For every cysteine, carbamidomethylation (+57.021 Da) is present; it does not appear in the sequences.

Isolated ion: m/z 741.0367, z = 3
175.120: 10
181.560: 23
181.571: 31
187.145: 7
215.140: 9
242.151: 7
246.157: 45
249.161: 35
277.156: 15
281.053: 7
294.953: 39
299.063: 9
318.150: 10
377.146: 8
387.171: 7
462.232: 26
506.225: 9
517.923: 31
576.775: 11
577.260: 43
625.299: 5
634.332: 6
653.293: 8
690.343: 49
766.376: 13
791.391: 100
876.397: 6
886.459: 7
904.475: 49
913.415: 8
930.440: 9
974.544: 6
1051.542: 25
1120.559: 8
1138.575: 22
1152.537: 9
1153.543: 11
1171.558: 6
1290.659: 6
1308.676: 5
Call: YLNDFLM[Oxidation]K[Acetyl]SFLTLDTDAR
Confidence: 99%
Mods: oxidation on M7 and acetylation on K8
Theoretical neutral mass: 2220.0773 Da
Error: +4.9 ppm
Protein's organism: Saccharomyces cerevisiae
Fragment annotation: 175.120 = y1 | 187.145 = internal-LT-CO | 215.140 = internal-LT | 246.157 = y2 | 249.161 = a2 | 277.156 = b2 | 318.150 = internal-M[Oxidation]K[Acetyl] | 377.146 = internal-NDF | 462.232 = y4 | 506.225 = b4 | 576.775 = b9-H2O(2+) | 577.260 = y5 | 625.299 = a5 | 653.293 = b5 | 690.343 = y6 | 766.376 = b6 | 791.391 = y7 | 886.459 = y8-H2O | 904.475 = y8 | 913.415 = b7 | 1051.542 = y9 | 1120.559 = y10-H2O | 1138.575 = y10 | 1152.537 = b9-H2O | 1153.543 = b9-H2O+i | 1308.676 = y11

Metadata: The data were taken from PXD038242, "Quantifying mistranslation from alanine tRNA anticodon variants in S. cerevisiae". Sample source (organism): Saccharomyces cerevisiae. The peptides result from digestion with trypsin. Instrument and fragmentation method: Orbitrap Eclipse, HCD.